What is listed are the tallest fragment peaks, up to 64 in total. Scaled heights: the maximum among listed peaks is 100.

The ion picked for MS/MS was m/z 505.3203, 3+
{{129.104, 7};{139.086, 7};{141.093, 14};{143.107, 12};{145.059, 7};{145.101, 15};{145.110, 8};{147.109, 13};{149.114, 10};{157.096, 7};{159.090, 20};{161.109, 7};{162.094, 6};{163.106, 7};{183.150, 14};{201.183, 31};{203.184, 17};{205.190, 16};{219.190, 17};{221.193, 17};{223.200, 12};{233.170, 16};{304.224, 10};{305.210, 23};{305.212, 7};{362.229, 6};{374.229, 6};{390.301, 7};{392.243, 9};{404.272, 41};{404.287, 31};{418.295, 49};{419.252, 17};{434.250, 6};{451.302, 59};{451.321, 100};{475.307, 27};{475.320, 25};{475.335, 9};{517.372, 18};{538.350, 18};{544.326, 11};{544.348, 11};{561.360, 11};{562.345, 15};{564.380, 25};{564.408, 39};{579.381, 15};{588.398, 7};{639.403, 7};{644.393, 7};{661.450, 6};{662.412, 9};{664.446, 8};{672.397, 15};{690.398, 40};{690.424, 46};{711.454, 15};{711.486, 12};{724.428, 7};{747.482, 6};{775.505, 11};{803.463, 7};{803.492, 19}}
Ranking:
1) (itraq8)-LGSQIFIK(itraq8) (confident)
Calculated monoisotopic mass: 1512.9489 Da; Mass error: -6.5 ppm; Intensity explained: 34%; Cleavages seen: 7 of 7; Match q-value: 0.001; Order not shown by the fragments: none
Ions assigned: 451.321 -> y1+, 564.408 -> y2+, 418.295 -> b1+, 475.320 -> b2+, 562.345 -> b3+, 690.398 -> b4+, 803.492 -> b5+, 404.272 -> y4-NH3++, 544.348 -> b3-H2O+, 672.397 -> b4-H2O+, 390.301 -> a1+, 662.412 -> a4+, 305.212 -> tag ion

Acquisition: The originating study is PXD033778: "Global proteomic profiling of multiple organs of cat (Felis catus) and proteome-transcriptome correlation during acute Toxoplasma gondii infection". Biological source: Felis catus. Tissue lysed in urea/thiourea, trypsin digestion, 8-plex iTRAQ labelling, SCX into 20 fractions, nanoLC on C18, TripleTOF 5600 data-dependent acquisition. Sample conditions: time: 7 days post-infection. Digested with trypsin. The spectra were recorded on TripleTOF 5600.